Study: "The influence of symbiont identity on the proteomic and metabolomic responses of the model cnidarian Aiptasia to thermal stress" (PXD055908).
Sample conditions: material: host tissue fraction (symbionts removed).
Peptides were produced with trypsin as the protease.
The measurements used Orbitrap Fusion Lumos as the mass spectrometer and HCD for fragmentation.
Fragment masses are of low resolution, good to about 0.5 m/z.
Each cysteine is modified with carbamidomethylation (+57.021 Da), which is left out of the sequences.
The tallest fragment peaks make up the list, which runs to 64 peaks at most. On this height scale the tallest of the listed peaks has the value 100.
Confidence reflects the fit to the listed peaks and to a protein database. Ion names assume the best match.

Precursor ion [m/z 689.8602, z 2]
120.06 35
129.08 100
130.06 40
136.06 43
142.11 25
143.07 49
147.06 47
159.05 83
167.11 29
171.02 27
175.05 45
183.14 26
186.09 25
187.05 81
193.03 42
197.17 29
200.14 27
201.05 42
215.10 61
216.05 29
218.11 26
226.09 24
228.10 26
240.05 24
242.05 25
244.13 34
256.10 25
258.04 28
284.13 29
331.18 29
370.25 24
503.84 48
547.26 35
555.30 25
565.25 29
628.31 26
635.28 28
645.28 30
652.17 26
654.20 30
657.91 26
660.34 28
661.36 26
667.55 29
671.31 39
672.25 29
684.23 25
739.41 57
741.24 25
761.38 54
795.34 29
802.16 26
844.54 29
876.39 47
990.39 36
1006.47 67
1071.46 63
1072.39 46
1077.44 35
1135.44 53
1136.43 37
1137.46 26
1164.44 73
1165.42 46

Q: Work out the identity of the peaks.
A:
147.06 y1 +K
218.11 y2 +A
331.18 y3 +L
547.26 y5 +TD
660.34 y6 +L
761.38 y7 +T
876.39 y8 +D
990.39 y9 +N
1077.44 y10 +S
1164.44 y11 +S
215.10 b2 +LT
129.08 y1-H2O
200.14 y2-H2O
197.17 b2-H2O
284.13 b3-H2O
187.05 a2
1165.42 y11 iso1

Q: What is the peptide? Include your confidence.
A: LTSSNDTLTDLAK
Posterior probability: 99%

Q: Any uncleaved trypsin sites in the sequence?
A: No missed cleavages.